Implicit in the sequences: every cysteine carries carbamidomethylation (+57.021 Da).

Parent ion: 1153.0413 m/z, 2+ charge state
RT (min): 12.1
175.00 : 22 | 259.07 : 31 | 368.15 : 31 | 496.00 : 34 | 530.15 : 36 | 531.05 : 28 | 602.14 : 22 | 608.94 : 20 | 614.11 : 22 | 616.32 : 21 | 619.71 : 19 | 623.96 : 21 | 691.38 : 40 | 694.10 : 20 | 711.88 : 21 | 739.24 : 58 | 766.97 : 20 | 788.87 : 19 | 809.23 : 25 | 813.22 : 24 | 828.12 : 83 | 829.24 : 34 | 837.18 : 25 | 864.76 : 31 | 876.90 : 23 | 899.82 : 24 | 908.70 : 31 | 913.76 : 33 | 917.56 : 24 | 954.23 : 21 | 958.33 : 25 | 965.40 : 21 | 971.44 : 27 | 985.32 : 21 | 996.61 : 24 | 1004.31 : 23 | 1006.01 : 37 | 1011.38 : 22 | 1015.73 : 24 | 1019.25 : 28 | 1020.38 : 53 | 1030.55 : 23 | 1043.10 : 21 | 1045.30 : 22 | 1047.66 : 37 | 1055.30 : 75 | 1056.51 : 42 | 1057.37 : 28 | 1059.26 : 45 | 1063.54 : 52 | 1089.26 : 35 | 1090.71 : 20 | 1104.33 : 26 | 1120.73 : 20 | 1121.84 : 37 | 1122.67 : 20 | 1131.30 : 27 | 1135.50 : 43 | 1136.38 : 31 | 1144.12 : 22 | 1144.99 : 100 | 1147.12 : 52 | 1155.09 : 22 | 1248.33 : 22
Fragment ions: 175.00 -> y1; 530.15 -> y4; 614.11 -> b5; 739.24 -> y13 2+; 828.12 -> b7; 829.24 -> b7 iso1; 996.61 -> y17 2+; 1089.26 -> y19 2+; 1144.12 -> precursor-H2O 2+; 1248.33 -> y10
Leading candidate: KANHYVN(+0.98)GGDFGNREDQINR
Certainty: 40%
Could also be: anything else (60%)
Observed mass: 2304.068 Da

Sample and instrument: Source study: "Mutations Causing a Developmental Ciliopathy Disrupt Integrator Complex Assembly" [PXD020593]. Organisms in this study: Drosophila melanogaster and Homo sapiens. Recorded for this sample: strain: S2. The peptides result from digestion with trypsin. Instrument | Orbitrap Fusion. Expect fragment mass errors of up to 0.5 m/z.